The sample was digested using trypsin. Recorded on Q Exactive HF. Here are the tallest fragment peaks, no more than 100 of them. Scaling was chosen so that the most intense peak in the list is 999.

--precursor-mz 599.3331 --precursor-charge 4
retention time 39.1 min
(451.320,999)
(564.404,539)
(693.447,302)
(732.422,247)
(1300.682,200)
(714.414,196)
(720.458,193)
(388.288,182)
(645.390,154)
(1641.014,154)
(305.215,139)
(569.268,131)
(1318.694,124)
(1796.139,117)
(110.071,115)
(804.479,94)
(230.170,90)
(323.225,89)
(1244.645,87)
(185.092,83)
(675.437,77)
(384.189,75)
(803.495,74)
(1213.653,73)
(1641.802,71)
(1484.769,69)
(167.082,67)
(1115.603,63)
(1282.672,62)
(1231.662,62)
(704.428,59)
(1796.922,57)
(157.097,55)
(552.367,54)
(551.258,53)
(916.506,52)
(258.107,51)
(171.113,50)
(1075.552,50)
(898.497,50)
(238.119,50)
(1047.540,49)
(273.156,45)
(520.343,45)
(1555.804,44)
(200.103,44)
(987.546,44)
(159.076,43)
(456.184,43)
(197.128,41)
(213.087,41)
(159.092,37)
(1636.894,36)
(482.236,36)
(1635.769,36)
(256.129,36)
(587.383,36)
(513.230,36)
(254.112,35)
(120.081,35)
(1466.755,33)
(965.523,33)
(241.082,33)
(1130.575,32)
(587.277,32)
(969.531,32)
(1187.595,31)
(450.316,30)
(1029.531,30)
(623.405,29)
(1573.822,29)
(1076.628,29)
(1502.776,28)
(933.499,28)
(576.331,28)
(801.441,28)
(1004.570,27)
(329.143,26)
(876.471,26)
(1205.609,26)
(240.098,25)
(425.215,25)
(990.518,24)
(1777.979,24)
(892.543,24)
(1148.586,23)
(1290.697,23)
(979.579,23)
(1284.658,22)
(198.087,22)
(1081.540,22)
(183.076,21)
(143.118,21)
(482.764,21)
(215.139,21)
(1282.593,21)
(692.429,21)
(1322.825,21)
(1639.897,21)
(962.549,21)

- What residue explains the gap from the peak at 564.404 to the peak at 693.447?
  Gap of 129.043 observed, consistent with residue mass 129.043 for glutamate (E).

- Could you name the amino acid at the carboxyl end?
  Lysine, written K.

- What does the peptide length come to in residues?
  Length: 19 residues.

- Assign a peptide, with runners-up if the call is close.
  LGTGGGGSPDK(tmtpro)SPSAQELK(tmtpro)
Reliability: 99%

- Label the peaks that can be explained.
  451.320: y1
564.404: y2
693.447: y3
732.422: int. SPDK(tmtpro)
1300.682: b12-H2O
645.390: int. PDK(tmtpro)
305.215: tag ion
569.268: b8-H2O
1318.694: b12
804.479: y4-NH3
185.092: int. SP
675.437: y3-H2O
384.189: int. PSAQ
803.495: y4-H2O
1213.653: b11-H2O
1484.769: b14-H2O
167.082: int. SP-H2O
1231.662: b11
704.428: int. K(tmtpro)SPS
157.097: int. SP-CO
916.506: int. PDK(tmtpro)SPS
258.107: int. QE
171.113: b2
238.119: int. PSA-H2O
520.343: int. K(tmtpro)S
1555.804: b15-H2O
200.103: int. AQ
159.076: int. GT
213.087: int. PD
482.236: b7-H2O
256.129: int. PSA
513.230: int. PSAQE
587.277: b8
1573.822: b15
1076.628: y7
1502.776: b14
240.098: int. QE-H2O
425.215: b6-H2O
892.543: y5
1290.697: a12
979.579: y6
143.118: a2
962.549: y6-NH3

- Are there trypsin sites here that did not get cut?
  1 found, after K11.

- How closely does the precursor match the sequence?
  Expected m/z 599.3335; deviation -0.6 ppm.

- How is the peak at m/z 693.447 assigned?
  Identity of m/z 693.447: y3 - the last 3 residues (ELK), charge 1+.

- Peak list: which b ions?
  b2, b8, b11, b12, b14 and b15.